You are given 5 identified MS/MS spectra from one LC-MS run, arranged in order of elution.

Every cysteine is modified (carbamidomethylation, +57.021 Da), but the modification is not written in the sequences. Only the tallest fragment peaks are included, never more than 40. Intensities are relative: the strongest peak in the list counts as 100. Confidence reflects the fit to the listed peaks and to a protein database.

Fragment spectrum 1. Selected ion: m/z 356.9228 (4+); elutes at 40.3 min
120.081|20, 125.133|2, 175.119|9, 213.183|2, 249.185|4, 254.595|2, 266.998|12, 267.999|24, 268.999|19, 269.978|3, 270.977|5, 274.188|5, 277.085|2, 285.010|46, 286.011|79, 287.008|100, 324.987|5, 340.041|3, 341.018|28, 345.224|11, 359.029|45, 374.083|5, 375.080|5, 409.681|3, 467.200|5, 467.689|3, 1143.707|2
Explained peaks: 175.119: y1 +R | 274.188: y2 +V | 345.224: y3 +A | 409.681: b8++ | 120.081: F immonium
Candidate: IGGHHSDNDFAVR
Confidence in the match: good
Molecular formula: C60H89N21O20
Mass error: +2.0 ppm
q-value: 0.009
Residues the ladder does not order: I1-N8, D9-F10

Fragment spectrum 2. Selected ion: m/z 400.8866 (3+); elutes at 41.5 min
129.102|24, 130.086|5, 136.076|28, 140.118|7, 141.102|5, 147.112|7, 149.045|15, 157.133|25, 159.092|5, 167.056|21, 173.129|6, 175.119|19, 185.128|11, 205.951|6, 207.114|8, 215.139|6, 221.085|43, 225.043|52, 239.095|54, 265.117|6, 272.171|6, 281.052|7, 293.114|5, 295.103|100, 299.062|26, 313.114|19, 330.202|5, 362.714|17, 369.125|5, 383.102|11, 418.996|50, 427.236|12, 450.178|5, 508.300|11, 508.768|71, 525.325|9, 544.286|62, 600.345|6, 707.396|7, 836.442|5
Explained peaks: 175.119: y1 +R | 272.171: y2 +P | 525.325: y4 +PR | 362.714: y6++ +AQ | 427.236: y7++ +E | 508.768: y8++ +Y | 544.286: y9++ +A | 185.128: b2 +LA | 508.300: y4-NH3 | 707.396: y6-NH3 | 836.442: y7-NH3 | 157.133: a2 | 136.076: Y immonium
Candidate: LAYEAQPRPR
Confidence in the match: firm
Molecular formula: C53H85N17O15
Mass error: -2.6 ppm
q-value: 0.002
Residues the ladder does not order: A5-Q6, P7-R8

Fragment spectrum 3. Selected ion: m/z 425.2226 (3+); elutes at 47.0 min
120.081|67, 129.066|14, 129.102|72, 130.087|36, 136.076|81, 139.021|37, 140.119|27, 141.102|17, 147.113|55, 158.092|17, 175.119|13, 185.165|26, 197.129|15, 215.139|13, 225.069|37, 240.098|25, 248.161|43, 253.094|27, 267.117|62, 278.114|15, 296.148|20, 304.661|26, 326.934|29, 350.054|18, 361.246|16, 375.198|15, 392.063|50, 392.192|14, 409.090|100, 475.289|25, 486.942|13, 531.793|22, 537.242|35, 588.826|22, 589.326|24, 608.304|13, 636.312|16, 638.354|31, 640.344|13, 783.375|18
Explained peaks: 147.113: y1 +K | 248.161: y2 +T | 361.246: y3 +L | 475.289: y4 +N | 638.354: y5 +Y | 537.242: b5 | 636.312: b6 +V | 129.102: y1-H2O | 130.087: y1-NH3 | 136.076: Y immonium
Candidate: VDHQGVYNLTK
Confidence in the match: firm
Molecular formula: C56H88N16O18
Mass error: -0.2 ppm
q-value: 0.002
Residues the ladder does not order: V1-G5

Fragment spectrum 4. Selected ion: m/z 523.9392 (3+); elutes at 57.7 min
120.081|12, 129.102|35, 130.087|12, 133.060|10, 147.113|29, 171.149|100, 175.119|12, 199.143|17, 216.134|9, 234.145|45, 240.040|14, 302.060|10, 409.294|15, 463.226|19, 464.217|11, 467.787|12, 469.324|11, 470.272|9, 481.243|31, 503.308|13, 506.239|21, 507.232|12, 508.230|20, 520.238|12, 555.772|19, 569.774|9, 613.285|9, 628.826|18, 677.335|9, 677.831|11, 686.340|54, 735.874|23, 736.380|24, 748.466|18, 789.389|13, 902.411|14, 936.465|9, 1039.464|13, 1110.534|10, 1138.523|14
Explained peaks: 147.113: y1 +K | 234.145: y2 +S | 470.272: y4 +HV | 628.826: y10++ | 686.340: y11++ +D | 735.874: y12++ +V | 199.143: b2 +VV | 129.102: y1-H2O | 130.087: y1-NH3 | 216.134: y2-H2O | 677.335: y11-H2O++ | 677.831: y11-NH3++ | 171.149: a2 | 736.380: y12++ 13C
Candidate: VVDCEIIRDHVSK
Confidence in the match: firm
Molecular formula: C66H112N20O22S
Mass error: -1.5 ppm
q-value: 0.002
Residues the ladder does not order: C4-D9, H10-V11

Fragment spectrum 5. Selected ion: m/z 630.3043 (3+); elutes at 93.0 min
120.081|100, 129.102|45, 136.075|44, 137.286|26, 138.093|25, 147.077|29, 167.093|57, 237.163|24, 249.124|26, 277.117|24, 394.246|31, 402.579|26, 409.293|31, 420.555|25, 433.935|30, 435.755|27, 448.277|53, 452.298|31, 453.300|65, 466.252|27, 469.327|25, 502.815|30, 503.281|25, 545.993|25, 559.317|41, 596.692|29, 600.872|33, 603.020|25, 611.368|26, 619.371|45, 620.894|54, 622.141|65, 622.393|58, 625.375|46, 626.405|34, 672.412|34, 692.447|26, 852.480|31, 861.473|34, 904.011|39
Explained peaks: 559.317: y5 | 672.412: y6 +I | 435.755: y8++ +PT | 277.117: b2 +EF | 852.480: y8-H2O | 249.124: a2 | 120.081: F immonium | 136.075: Y immonium
Candidate: EFFEDTYSPTIEAALR
Confidence in the match: good
Molecular formula: C86H125N19O29
Mass error: +1.1 ppm
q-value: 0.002
Residues the ladder does not order: E1-F2, F3-S8, P9-T10, E12-R16

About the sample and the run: RNA-centric pull-down of plant proteins with RNA fragment baits; proteomic LC-MS/MS on an Orbitrap Exploris 480. Recorded for this sample: organism: Nicotiana benthamiana. The proteins underwent trypsin digestion. Instrument = Orbitrap Exploris 480; fragmentation = HCD.